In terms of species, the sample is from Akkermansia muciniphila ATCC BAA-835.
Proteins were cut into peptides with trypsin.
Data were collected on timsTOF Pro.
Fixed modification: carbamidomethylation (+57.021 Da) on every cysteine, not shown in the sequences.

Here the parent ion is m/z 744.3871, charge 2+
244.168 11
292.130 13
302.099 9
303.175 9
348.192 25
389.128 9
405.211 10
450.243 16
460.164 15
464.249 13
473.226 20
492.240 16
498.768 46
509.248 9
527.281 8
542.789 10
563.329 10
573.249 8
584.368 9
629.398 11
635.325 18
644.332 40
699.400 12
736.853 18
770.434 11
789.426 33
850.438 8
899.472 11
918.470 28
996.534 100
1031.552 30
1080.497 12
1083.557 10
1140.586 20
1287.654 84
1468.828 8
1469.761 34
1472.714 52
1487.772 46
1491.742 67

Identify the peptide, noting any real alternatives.
SIFGSPEADNLLPK - 0.99

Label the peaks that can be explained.
244.17 is y2+ | 292.13 is FGS internal | 348.19 is b3+ | 405.21 is b4+ | 450.24 is y8++ | 464.25 is a5+ | 492.24 is b5+ | 498.77 is y9++ | 584.37 is y5+ | 635.33 is y12-H2O++ | 644.33 is y12++ | 699.40 is y6+ | 770.43 is y7+ | 899.47 is y8+ | 996.53 is y9+ | 1083.56 is y10+ | 1140.59 is y11+ | 1287.65 is y12+ | 1487.77 is precursor+